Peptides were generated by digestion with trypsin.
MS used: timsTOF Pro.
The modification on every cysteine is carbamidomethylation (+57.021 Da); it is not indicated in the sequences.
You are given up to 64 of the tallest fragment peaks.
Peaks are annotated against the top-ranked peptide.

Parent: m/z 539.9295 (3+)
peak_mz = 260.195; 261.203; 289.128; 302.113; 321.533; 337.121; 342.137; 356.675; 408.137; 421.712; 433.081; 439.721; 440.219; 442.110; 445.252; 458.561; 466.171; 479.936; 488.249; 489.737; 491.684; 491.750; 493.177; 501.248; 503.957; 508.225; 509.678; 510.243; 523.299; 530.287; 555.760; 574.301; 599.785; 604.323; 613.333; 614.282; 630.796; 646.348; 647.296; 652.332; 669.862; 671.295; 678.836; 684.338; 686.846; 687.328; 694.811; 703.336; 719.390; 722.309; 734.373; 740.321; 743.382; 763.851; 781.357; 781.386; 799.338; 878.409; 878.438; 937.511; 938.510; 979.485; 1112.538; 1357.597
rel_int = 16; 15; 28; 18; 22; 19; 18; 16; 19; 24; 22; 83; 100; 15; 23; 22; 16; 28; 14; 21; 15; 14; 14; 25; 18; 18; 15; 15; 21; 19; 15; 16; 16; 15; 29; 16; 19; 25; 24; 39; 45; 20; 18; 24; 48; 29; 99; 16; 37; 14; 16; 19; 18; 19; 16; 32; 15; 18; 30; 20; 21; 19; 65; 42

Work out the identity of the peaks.
652.332 (y5), 781.386 (y6 +E), 878.438 (y7 +P), 439.721 (y7++), 979.485 (y8 +T), 555.760 (y9++ +M), 694.811 (y11++ +YD), 740.321 (b6), 722.309 (b6-H2O), 408.137 (internal EDY)

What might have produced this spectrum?
TKYDMTPEDYRAK
P(correct): 90%

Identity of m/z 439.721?
The ion y7++ gives the peak at m/z 439.721; it corresponds to the last 7 residues (PEDYRAK), charge 2+.

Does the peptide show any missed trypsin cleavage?
The chain stayed uncut after K2 and R11, which makes 2.

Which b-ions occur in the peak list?
b6.

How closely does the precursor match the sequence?
With a calculated m/z of 539.9241, the error comes to +10.0 ppm.